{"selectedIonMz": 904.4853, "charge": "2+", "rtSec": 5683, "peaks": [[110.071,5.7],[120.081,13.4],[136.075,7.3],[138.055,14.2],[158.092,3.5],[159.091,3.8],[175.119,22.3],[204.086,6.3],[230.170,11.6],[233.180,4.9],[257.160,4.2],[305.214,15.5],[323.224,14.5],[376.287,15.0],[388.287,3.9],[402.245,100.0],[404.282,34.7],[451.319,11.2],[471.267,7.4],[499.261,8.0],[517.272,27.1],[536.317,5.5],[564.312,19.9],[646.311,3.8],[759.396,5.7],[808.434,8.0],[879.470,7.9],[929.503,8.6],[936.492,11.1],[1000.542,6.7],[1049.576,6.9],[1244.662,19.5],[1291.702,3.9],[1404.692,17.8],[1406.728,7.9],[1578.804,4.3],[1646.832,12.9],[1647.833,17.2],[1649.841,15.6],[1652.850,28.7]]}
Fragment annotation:
- F immonium, 120.081
- y1-17, 158.092
- y1, 175.119
- y2-17, 257.160
- tag ion, 305.214
- a1, 376.287
- y4, 402.245
- b1, 404.282
- y5, 517.272
- a2, 536.317
- b2, 564.312
- y6, 646.311
- y7, 759.396
- b4, 808.434
- b5, 879.470
- y9, 929.503
- b6, 936.492
- y10, 1000.542
- b7, 1049.576
- y12, 1244.662
- b9, 1291.702
- y13, 1404.692
- b10, 1406.728
Rank 1: (tmtpro)-VC(cam)PFAGILEN(deam)GAVR (confidence 99%)
Mods: a TMTpro tag on the N-terminus, carbamidomethylation on C2 and deamidation on N10
Formula: C74[13C]7H131N19[15N]2O23S
Backbone bonds with an ion: 10 of 13
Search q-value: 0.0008
Protein match: Beta-2-glycoprotein 1 (APOH, P02749)
Residues: 83-96
Neutral mass: 1806.956 Da

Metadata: This one is from Homo sapiens. The digestion used trypsin. Spectra were acquired by HCD fragmentation; the instrument was Orbitrap Exploris 480.